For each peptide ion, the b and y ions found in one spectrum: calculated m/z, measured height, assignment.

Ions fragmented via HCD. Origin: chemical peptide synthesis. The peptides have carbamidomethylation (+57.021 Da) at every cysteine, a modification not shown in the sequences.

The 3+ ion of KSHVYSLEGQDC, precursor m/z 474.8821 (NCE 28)
179.048:100 y1
216.134:2 b2
294.075:44 y2
308.166:1 b5++
351.682:5 b6++
353.193:7 b3
408.224:15 b7++
452.262:17 b4
472.745:37 b8++
479.155:1 y4
501.256:16 b9++
565.285:11 b10++
604.256:10 y10++
615.325:10 b5
622.799:14 b11++
702.357:8 b6
815.441:13 b7
944.484:13 b8
1001.505:6 b9

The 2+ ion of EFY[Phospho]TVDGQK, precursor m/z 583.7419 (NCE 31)
147.113:37 y1
275.171:7 y2
277.118:6 b2
332.193:85 y3
447.220:100 y4
519.221:23 y8++
546.288:63 y5
647.336:87 y6
890.366:94 y7

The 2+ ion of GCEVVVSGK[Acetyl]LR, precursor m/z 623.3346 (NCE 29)
175.119:8 y1
218.059:38 b2
288.203:4 y2
347.102:55 b3
446.170:35 b4
458.309:1 y3
515.330:39 y4
545.239:18 b5
594.824:1 y10++
602.362:82 y5
644.307:6 b6
701.430:100 y6
731.339:1 b7
800.499:96 y7
899.567:34 y8
1028.610:24 y9

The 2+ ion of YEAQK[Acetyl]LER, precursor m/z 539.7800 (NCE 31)
175.119:9 y1
293.113:33 b2
304.162:9 y2
358.208:3 y5++
364.150:5 b3
393.727:5 y6++
417.246:13 y3
587.351:25 y4
662.314:1 b5
715.410:21 y5
786.447:100 y6
915.489:25 y7

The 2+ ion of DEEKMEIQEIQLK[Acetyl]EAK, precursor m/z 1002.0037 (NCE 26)
147.113:12 y1
218.150:17 y2
245.077:12 b2
347.193:39 y3
374.119:40 b3
502.214:12 b4
517.298:45 y4
630.382:18 y5
633.255:54 b5
758.441:43 y6
762.297:71 b6
815.448:83 y13++
871.525:56 y7
875.382:53 b7
879.969:68 y14++
944.490:31 y15++
1000.567:54 y8
1003.440:12 b8
1128.626:100 y9
1132.483:15 b9
1241.710:67 y10
1245.567:16 b10
1370.753:84 y11
1373.625:14 b11
1501.793:79 y12